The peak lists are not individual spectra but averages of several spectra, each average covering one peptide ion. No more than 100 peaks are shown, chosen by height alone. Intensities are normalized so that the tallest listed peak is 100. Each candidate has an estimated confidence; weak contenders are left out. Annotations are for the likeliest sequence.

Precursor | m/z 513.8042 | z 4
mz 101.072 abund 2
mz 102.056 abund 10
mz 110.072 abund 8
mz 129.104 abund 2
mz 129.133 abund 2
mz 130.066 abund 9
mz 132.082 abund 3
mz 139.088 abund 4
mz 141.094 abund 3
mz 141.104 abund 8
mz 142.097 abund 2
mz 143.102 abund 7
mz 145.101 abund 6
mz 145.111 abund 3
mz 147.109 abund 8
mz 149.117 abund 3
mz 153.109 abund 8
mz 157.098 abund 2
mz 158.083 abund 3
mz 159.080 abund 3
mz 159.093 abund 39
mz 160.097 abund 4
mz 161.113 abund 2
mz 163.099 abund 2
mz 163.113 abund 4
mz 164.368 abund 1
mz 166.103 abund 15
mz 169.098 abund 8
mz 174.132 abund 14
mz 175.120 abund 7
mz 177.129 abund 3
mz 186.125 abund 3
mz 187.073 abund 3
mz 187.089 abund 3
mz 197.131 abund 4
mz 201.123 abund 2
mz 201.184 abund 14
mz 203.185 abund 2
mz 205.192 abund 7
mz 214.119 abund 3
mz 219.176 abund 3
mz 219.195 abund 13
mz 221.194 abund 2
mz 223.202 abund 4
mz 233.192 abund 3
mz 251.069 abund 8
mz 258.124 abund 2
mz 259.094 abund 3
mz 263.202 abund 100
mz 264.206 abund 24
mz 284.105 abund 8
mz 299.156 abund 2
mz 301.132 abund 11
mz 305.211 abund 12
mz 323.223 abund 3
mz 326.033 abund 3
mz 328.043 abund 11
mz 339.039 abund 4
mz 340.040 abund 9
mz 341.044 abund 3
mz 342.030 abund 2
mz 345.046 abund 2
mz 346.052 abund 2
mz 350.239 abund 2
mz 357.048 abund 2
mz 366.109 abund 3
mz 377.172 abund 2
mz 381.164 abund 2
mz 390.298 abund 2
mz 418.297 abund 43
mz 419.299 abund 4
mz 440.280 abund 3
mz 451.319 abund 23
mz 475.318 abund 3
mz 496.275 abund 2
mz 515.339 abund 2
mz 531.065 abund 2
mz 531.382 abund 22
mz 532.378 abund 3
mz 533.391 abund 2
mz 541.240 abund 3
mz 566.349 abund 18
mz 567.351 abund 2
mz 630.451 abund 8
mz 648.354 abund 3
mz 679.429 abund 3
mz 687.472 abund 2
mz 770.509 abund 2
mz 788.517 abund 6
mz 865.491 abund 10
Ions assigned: y1 +K[+304.2054] 451.319; y2 +D 566.349; y3 +L 679.429; y5 +GE 865.491; b1 +[+304.2054]-I 418.297; b2 +I 531.382; b3 +V 630.451; b5 +SA 788.517; b5-H2O 770.509; immonium E 102.056; immonium W 159.093; tag ion 305.211; immonium W M+1 160.097; b1 M+1 419.299; b2 M+1 532.378; b2 M+2 533.391; y2 M+1 567.351
Putative peptide: [+304.2054]-IIVSAWNVGELDK[+304.2054]
Estimated confidence: very strong
Molecular formula: C80[13C]14H154N22[15N]2O26
Share of listed intensity explained: 33%
Backbone bonds with an ion: 8 of 12

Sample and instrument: Organism: Escherichia coli. The data were collected using HCD fragmentation.